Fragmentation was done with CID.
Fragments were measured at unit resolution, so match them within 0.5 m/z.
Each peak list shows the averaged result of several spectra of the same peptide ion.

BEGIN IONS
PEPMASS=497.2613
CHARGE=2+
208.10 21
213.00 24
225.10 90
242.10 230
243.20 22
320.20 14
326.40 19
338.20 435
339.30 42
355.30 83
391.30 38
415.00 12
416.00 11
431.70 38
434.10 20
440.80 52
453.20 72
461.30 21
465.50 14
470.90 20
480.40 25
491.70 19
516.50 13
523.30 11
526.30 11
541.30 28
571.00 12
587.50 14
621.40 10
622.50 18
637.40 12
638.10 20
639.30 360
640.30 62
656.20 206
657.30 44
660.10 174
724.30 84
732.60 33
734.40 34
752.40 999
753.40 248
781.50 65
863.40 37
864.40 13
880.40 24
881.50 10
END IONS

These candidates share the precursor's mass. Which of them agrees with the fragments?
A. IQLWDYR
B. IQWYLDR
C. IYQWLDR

It is A, IQLWDYR.

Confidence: firm, 99%
Identified fragments: b(2)-NH3 225.10 | b(2) 242.10 | y(2) 338.20 | b(3) 355.30 | y(6)-H2O^2 431.70 | y(6)^2 440.80 | y(3) 453.20 | b(4) 541.30 | y(4) 639.30 | y(4) isotope 640.30 | b(5) 656.20 | b(5) isotope 657.30 | y(5)-H2O 734.40 | y(5) 752.40 | y(5) isotope 753.40 | y(6)-NH3 863.40 | y(6)-NH3 isotope 864.40 | y(6) 880.40 | y(6) isotope 881.50